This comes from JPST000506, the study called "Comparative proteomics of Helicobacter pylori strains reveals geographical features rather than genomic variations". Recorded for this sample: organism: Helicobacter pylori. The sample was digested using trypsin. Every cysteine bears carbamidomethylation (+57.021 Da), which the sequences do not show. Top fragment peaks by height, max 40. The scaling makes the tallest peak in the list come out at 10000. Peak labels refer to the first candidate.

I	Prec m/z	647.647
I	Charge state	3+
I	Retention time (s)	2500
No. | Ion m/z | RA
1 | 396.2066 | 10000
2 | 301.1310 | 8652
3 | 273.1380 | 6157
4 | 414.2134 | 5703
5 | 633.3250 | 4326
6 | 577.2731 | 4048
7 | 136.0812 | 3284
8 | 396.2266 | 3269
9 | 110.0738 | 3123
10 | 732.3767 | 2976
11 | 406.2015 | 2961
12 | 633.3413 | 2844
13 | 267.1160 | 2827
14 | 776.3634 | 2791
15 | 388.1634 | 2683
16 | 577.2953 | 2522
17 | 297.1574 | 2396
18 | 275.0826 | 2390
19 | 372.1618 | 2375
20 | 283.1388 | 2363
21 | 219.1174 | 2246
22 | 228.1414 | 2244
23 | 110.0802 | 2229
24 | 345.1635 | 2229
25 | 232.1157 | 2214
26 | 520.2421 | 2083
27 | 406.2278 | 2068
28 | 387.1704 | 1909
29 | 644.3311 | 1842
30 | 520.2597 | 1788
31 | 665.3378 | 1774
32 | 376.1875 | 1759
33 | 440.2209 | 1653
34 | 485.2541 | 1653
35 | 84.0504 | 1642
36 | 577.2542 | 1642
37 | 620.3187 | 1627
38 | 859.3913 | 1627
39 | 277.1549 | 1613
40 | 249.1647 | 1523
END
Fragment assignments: 406.20: y3, 520.26: y4, 633.34: y5, 301.13: b2, 414.21: b3, 577.27: b4, 776.36: b6, 396.21: b3-18, 859.39: b7-18, 273.14: a2, 275.08: NC internal, 277.15: YL internal, 345.16: NMV internal, 388.16: INC internal, 440.22: YLY internal, 110.07: imm(H)
Match: HYLYAQTSNMVINCVK (prob. 0.90)
Modified residues: only the fixed ones
Monoisotopic mass: 1939.9284 Da
From protein: Urease accessory protein UreF (ureF, Q09065)
Residues: 180-195
Species: Helicobacter pylori